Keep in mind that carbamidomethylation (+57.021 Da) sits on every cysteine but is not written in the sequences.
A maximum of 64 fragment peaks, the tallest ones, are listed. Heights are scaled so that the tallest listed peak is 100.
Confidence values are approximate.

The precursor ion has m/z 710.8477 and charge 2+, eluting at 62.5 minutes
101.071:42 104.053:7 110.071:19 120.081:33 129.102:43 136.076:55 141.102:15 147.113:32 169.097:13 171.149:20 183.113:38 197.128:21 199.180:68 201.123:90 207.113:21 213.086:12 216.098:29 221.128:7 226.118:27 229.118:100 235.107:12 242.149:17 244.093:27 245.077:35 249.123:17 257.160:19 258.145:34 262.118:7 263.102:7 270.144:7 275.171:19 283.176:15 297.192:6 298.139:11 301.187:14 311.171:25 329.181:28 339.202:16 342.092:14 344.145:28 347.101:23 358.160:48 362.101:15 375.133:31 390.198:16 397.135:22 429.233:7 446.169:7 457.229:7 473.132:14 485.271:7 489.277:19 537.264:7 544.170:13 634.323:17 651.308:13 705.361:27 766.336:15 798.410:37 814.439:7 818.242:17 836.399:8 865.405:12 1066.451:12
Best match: LDEVVVDNFDQK
Est. probability: 99%
Also possible: none close
Precursor mass error: -5.2 ppm | Share of listed intensity explained: 39% | Cleavages seen: 10 of 11 | Source protein: Heat shock protein 60, mitochondrial (HSP60, P19882) | Cleavage: one end was not made by the enzyme
Assignments: 101.071 [imm. Q], 120.081 [imm. F], 129.102 [y1-H2O], 147.113 [y1], 201.123 [a2], 229.118 [b2], 257.160 [y2-H2O], 258.145 [y2-NH3], 275.171 [y2], 344.145 [DEV internal], 358.160 [b3], 390.198 [y3], 429.233 [a4], 457.229 [b4], 537.264 [y4], 651.308 [y5], 766.336 [y6], 865.405 [y7]

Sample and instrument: The sample was sourced from Saccharomyces cerevisiae. Sample details: medium: YPD. The protease here was trypsin. The data come from Q Exactive HF.